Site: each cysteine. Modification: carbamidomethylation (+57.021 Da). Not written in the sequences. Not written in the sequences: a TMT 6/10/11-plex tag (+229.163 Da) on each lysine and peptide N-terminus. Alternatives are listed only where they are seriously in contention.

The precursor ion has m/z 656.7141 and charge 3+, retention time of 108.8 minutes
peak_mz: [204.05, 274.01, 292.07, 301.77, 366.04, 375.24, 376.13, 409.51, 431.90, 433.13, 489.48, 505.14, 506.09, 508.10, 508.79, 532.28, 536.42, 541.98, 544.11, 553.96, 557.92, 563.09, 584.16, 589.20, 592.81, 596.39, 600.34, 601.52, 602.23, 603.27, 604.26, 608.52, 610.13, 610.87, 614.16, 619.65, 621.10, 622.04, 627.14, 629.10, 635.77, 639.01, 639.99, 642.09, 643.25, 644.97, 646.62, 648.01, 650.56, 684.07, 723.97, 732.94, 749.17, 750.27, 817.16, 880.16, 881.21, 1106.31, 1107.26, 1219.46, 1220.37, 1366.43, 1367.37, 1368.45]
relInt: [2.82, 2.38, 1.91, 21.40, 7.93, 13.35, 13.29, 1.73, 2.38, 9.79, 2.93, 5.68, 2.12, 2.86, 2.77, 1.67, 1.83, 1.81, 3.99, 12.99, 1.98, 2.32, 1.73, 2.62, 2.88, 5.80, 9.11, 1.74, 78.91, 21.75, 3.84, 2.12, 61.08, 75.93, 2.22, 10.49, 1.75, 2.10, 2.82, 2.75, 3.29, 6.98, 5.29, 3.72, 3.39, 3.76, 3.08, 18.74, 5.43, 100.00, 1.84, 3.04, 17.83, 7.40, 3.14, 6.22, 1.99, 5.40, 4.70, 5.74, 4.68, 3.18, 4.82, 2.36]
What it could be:
1. LITFICEIFPEK, very strong, 99%
PTMs: only the fixed ones
Formula: C88[13C]8H152N16[15N]2O23S
Theoretical neutral mass: 1967.1208 Da
Error: -0.1 ppm
Share of listed intensity explained: 58%
Measured neutral mass: 1967.120 Da
Peak annotations: y2 505.14 | y3 602.23 | y3++ 301.77 | y4 749.17 | y4++ 375.24 | b5 817.16 | b7 1106.31 | b7++ 553.96 | b8 1219.46 | b8++ 610.13 | b9 1366.43 | b9++ 684.07 | y2 iso1 506.09 | y3 iso1 603.27 | y4 iso1 750.27 | b7 iso1 1107.26 | b8 iso1 1220.37

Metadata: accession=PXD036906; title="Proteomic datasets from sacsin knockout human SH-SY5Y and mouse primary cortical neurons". The sample comes from Mus musculus. The proteins had been digested by trypsin. Acquired with CID fragmentation. MS2 resolution: low (0.5 m/z tolerance).